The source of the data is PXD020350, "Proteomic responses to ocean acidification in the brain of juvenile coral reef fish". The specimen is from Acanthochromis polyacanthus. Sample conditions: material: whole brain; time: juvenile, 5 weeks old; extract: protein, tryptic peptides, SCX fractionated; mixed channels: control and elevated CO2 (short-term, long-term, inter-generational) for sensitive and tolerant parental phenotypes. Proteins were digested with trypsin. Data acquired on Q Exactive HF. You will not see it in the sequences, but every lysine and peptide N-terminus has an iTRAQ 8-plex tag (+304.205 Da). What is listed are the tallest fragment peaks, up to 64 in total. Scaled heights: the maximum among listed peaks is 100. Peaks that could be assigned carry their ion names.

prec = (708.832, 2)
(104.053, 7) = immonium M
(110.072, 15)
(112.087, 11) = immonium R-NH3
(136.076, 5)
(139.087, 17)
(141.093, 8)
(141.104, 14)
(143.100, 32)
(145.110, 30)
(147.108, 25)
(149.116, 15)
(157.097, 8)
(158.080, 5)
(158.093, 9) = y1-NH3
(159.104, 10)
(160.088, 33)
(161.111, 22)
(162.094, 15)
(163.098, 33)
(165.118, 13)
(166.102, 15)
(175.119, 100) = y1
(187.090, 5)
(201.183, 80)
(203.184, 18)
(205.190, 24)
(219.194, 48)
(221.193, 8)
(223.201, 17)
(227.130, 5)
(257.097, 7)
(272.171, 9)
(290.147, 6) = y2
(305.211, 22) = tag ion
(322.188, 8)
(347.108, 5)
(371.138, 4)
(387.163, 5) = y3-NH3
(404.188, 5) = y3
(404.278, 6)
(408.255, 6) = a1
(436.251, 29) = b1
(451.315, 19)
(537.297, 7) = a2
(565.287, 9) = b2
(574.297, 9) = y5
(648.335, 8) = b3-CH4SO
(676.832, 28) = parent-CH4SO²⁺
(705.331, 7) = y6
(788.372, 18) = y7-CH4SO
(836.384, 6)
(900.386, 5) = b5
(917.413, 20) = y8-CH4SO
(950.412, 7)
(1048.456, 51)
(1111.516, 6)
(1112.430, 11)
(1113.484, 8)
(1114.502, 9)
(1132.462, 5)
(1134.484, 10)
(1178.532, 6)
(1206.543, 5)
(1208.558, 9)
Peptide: MEM[+15.9949]MGLNDR (prob. 95%)
Chemical formula: C49[13C]7H97N16[15N]O19S3; Calculated monoisotopic mass: 1415.6514 Da; Cleavages seen: 8 of 8; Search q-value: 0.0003; Measured neutral mass: 1415.649 Da; Residues the ladder does not order: none